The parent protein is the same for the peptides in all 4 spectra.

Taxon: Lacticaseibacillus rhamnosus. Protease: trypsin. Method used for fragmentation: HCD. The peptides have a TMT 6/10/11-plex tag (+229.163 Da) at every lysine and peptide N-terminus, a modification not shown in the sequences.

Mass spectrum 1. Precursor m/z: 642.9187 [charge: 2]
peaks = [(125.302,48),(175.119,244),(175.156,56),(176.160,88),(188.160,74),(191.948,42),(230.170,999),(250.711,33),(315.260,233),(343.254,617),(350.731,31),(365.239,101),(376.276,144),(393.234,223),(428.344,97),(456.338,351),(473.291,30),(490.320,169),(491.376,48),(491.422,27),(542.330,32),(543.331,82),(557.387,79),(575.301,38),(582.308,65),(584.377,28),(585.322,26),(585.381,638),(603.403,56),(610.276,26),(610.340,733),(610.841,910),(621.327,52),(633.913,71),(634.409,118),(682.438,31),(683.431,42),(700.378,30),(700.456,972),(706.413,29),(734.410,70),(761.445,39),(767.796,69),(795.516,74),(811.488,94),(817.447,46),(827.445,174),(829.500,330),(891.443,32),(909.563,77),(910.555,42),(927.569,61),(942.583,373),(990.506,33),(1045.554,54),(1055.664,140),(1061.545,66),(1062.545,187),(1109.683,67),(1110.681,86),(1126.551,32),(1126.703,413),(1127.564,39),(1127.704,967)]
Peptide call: LIEPLNK, probability 0.99
Marked peaks: 376.28 y1+, 490.32 y2+, 603.40 y3+, 700.46 y4+, 350.73 y4++, 829.50 y5+, 942.58 y6+, 343.25 b1+, 456.34 b2+, 585.38 b3+, 682.44 b4+, 795.52 b5+, 909.56 b6+, 473.29 y2-NH3+, 683.43 y4-NH3+, 811.49 y5-H2O+, 315.26 a1+, 428.34 a2+, 557.39 a3+, 633.91 precursor-H2O++, 634.41 precursor-NH3++, 230.17 cleaved tag

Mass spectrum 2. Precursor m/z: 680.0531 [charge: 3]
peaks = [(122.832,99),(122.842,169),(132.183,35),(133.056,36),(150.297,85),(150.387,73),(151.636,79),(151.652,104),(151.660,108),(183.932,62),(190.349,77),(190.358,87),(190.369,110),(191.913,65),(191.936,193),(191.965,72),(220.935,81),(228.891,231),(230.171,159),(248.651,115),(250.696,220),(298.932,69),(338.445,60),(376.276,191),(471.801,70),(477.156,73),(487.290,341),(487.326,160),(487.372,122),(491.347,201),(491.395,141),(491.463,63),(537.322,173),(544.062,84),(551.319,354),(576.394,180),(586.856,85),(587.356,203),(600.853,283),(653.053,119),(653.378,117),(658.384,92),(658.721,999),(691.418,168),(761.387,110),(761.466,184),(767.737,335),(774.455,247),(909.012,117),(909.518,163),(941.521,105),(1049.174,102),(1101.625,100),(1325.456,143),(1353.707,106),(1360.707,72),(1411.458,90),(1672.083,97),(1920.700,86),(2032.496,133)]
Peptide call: KGEAEQVM(+15.99)DSLK, probability 0.99
Marked peaks: 376.28 y1+, 576.39 y3+, 691.42 y4+, 487.29 b5++, 1101.63 b6+, 551.32 b6++, 600.85 b7++, 774.46 y5-CH4SO+, 658.72 precursor-CH4SO+++, 230.17 cleaved tag

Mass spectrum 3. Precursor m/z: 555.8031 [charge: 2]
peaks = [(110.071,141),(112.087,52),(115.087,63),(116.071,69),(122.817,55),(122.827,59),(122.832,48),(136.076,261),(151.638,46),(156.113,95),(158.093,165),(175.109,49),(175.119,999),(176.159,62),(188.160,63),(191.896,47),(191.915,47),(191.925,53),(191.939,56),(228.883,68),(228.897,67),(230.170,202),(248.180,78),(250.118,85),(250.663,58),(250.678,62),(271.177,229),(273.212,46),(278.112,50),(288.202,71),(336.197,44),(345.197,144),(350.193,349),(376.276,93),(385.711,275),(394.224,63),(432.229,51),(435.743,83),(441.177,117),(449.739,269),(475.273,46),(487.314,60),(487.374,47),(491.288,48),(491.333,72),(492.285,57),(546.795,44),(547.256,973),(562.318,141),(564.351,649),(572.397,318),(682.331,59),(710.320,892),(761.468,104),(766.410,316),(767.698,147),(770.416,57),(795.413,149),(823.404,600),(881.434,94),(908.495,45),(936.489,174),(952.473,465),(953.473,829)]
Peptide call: DSDYILR, probability 0.98
Marked peaks: 175.12 y1+, 288.20 y2+, 564.35 y4+, 766.41 y6+, 345.20 b1+, 432.23 b2+, 547.26 b3+, 710.32 b4+, 823.40 b5+, 936.49 b6+, 158.09 y1-NH3+, 271.18 y2-NH3+, 795.41 a5+, 908.50 a6+, 546.80 precursor-H2O++, 112.09 R-NH3 immonium, 136.08 Y immonium, 230.17 cleaved tag

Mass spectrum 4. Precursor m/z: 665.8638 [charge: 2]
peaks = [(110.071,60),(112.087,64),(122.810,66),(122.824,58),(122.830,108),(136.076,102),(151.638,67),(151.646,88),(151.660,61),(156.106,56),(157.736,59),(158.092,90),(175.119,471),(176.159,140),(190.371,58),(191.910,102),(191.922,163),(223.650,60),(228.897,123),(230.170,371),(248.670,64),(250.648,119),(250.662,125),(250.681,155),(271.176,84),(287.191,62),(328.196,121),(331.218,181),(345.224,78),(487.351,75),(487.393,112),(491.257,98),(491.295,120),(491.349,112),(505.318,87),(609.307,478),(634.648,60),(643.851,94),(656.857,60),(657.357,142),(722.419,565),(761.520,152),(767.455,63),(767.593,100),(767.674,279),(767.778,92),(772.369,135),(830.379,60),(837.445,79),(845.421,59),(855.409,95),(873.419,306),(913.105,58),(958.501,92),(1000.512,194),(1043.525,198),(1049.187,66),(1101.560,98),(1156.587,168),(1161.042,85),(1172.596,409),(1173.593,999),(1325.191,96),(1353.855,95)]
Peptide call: TYDYTIGIR, probability 0.99
Marked peaks: 175.12 y1+, 345.22 y3+, 722.42 y6+, 837.45 y7+, 1000.51 y8+, 331.22 b1+, 609.31 b3+, 772.37 b4+, 873.42 b5+, 1043.53 b7+, 158.09 y1-NH3+, 271.18 y2-NH3+, 328.20 y3-NH3+, 855.41 b5-H2O+, 845.42 a5+, 656.86 precursor-H2O++, 657.36 precursor-NH3++, 112.09 R-NH3 immonium, 136.08 Y immonium, 230.17 cleaved tag

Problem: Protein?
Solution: GMP synthase [glutamine-hydrolyzing] (guaA, O85192).

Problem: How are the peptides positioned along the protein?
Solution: KGEAEQVMDSLK (262-273), LIEPLNK (364-370), DSDYILR (418-424), TYDYTIGIR (457-465).

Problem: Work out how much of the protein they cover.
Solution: A total of 35 of 517 residues (7%).